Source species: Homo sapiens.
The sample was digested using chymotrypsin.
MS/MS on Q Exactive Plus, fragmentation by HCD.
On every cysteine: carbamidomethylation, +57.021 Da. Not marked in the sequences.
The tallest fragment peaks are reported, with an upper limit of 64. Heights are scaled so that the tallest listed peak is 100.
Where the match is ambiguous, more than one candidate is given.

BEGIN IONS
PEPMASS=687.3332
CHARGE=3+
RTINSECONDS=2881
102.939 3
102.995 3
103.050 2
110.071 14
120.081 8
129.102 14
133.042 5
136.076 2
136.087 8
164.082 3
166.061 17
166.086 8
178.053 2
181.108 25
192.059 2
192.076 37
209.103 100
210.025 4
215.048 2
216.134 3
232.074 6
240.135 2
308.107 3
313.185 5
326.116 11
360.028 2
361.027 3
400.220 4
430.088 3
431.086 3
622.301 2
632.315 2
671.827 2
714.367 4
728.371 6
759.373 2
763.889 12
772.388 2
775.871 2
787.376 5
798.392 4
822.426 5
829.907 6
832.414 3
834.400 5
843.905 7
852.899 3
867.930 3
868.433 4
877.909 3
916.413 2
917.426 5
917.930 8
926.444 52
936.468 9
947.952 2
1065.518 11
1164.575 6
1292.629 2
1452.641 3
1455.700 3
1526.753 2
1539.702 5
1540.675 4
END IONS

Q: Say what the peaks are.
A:
| m/z | ion |
|---|---|
| 110.071 | imm. H |
| 120.081 | imm. F |
| 133.042 | imm. C(cam) |
| 166.086 | y1 |
| 181.108 | a2 |
| 209.103 | b2 |
| 216.134 | internal SK |
| 232.074 | internal AC |
| 308.107 | y2-H2O |
| 313.185 | internal PSK |
| 326.116 | y2 |
| 400.220 | internal PSKS |
| 775.871 | b14^2 |
| 822.426 | y7 |
| 832.414 | b15^2 |
| 834.400 | y14^2 |
| 867.930 | b16^2 |
| 868.433 | b16^2 isotope |
| 877.909 | y15^2 |
| 917.426 | y16-H2O^2 |
| 917.930 | y16-NH3^2 |
| 926.444 | y16^2 |
| 936.468 | y8 |
| 947.952 | b17^2 |
| 1065.518 | y9 |
| 1164.575 | y10 |
| 1292.629 | y11 |
| 1539.702 | y13 |

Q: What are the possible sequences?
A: {"AHPSKSCQVENGRVIACF": "99%"}

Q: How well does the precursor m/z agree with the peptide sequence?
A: Error in ppm: +2.4 (calculated m/z 687.3315).

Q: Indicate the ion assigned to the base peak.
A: m/z 209.103 is assigned as b2, that is, the first 2 residues (AH), charge 1+.

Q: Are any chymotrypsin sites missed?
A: Missed cleavages: none.